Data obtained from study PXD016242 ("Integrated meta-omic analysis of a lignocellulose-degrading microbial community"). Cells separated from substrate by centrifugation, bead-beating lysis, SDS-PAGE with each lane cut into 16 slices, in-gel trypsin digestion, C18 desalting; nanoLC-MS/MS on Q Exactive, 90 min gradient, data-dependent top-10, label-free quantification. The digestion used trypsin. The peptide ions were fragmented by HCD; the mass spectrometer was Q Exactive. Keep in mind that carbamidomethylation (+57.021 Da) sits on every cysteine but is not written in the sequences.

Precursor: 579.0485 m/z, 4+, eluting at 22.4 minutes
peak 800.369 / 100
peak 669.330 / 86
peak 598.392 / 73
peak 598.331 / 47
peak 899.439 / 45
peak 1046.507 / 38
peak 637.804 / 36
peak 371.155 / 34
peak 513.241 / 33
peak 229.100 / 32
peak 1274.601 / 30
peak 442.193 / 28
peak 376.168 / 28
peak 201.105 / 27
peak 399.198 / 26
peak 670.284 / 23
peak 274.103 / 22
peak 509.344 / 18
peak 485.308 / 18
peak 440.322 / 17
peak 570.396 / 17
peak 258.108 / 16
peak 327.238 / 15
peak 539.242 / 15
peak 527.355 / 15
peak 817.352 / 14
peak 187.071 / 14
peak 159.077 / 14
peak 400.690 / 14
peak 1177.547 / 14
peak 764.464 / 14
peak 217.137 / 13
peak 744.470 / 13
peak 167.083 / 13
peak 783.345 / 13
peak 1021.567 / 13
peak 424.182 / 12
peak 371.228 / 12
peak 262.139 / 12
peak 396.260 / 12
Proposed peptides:
* KVVISAPSADAPMFVMGVNHDK	secure, 99%
PTMs: none | Theoretical neutral mass: 2312.1657 Da | Intensity explained: 84% | Cleavages seen: 13 of 21 | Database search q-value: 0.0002 | Protein match: Glyceraldehyde-3-phosphate dehydrogenase (Cthe_0137, A3DBP9) | Residues: 117-138 | Observed mass: 2312.165 Da | Residues the ladder does not order: K1-V3, P7-A11, G17-V18, D21-K22
Annotation:
peak 800.369 / 100 [y7]
peak 669.330 / 86 [y6]
peak 598.392 / 73 [b6]
peak 598.331 / 47 [?]
peak 899.439 / 45 [y8]
peak 1046.507 / 38 [y9]
peak 637.804 / 36 [y11²⁺]
peak 371.155 / 34 [PSAD internal]
peak 513.241 / 33 [y4]
peak 229.100 / 32 [PM internal]
peak 1274.601 / 30 [y11]
peak 442.193 / 28 [PSADA internal]
peak 376.168 / 28 [PMF internal]
peak 201.105 / 27 [PM-CO internal]
peak 399.198 / 26 [y3]
peak 670.284 / 23 [?]
peak 274.103 / 22 [SAD internal]
peak 509.344 / 18 [b5-H2O]
peak 485.308 / 18 [?]
peak 440.322 / 17 [b4]
peak 570.396 / 17 [a6]
peak 258.108 / 16 [ADA internal]
peak 327.238 / 15 [b3]
peak 539.242 / 15 [PSADAP internal]
peak 527.355 / 15 [b5]
peak 817.352 / 14 [?]
peak 187.071 / 14 [AD internal]
peak 159.077 / 14 [SA internal]
peak 400.690 / 14 [y7²⁺]
peak 1177.547 / 14 [y10]
peak 764.464 / 14 [b8-H2O]
peak 217.137 / 13 [?]
peak 744.470 / 13 [?]
peak 167.083 / 13 [?]
peak 783.345 / 13 [y7-NH3]
peak 1021.567 / 13 [b11-H2O]
peak 424.182 / 12 [?]
peak 371.228 / 12 [VISA internal]
peak 262.139 / 12 [y2]
peak 396.260 / 12 [?]